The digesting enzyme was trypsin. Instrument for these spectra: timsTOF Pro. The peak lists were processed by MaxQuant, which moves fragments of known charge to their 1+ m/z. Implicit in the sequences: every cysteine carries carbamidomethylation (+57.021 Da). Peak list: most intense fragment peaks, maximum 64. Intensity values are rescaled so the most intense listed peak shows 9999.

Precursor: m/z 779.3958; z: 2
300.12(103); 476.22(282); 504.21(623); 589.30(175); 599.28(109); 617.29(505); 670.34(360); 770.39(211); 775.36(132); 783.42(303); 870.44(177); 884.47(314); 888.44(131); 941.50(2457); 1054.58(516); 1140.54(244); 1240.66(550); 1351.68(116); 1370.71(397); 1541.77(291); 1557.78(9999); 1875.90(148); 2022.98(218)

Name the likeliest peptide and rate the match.
TSEWIGTLVMQHR
Confidence in the match: 99%

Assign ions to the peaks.
1557.78: parent+ | 941.50: y8+ | 504.21: b4+ | 1240.66: y10+ | 1054.58: y9+ | 617.29: b5+ | 670.34: y5+ | 884.47: y7+ | 783.42: y6+ | 476.22: a4+ | 770.39: parent-H2O++ | 870.44: b8-H2O+ | 589.30: a5+ | 775.36: b7+ | 888.44: b8+ | 1351.68: y11-H2O+ | 599.28: b5-H2O+ | 300.12: b3-H2O+

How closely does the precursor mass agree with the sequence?
Taking 779.3957 as the calculated m/z, the error equals +0.1 ppm.

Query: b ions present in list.
b4, b5, b7 and b8.